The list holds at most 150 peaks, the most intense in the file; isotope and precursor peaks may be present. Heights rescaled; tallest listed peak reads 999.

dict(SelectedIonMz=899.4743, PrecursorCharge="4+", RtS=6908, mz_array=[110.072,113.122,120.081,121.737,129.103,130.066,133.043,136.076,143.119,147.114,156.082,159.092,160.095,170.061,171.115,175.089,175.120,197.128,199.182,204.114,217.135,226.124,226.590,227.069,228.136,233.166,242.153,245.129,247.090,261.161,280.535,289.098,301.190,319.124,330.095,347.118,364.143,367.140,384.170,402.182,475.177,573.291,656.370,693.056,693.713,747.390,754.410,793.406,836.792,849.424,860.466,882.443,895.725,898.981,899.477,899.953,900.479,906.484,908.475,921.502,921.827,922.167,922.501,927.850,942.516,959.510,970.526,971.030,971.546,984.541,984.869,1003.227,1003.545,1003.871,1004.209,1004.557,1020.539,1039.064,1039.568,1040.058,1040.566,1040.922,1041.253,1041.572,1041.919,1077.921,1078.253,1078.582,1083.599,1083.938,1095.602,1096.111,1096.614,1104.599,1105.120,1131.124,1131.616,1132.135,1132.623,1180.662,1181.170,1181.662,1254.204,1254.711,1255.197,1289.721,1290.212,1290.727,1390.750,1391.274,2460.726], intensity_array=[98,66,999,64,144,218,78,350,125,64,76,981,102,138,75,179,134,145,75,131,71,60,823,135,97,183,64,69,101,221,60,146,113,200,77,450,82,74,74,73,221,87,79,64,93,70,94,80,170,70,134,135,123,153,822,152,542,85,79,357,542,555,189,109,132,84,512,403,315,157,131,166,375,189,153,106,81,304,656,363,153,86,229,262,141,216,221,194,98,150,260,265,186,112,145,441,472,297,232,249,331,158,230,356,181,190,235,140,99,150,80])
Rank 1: WC(+57.02)QLGGLW(+15.99)AFVALHGAFALIGFMLRQFELAR
Certainty: toss-up
Not ruled out: none close
Annotation: 175.120 -> y1 | 970.526 -> y17(2+) | 1039.064 -> y18(2+) | 693.056 -> y18(3+) | 1095.602 -> y19(2+) | 1131.124 -> y20(2+) | 754.410 -> y20(3+) | 1180.662 -> y21(2+) | 1254.204 -> y22(2+) | 1289.721 -> y23(2+) | 1390.750 -> y24(2+) | 1003.227 -> y27(3+) | 1040.922 -> y28(3+) | 1083.599 -> y29(3+) | 347.118 -> b2 | 475.177 -> b3 | 319.124 -> a2 | 899.477 -> parent(4+) | 228.136 -> LGG internal | 402.182 -> C(+57.02)QL internal | 110.072 -> immonium H | 120.081 -> immonium F | 133.043 -> immonium C(cam) | 159.092 -> immonium W | 160.095 -> immonium W isotope | 971.030 -> y17(2+) isotope | 1039.568 -> y18(2+) isotope | 1041.253 -> y28(3+) isotope | 1083.938 -> y29(3+) isotope | 1096.111 -> y19(2+) isotope | 1096.614 -> y19(2+) 2nd isotope | 1131.616 -> y20(2+) isotope | 1181.170 -> y21(2+) isotope | 1181.662 -> y21(2+) 2nd isotope | 1254.711 -> y22(2+) isotope | 1290.212 -> y23(2+) isotope

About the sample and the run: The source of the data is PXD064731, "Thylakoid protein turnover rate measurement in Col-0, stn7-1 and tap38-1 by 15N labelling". The sample was prepared from Arabidopsis thaliana. Conditions of this sample: strain: Col-0; genotype: wild type; treatment: 15N metabolic labelling. enzyme=trypsin. The spectra come from Orbitrap Exploris 240, and fragmentation was by HCD.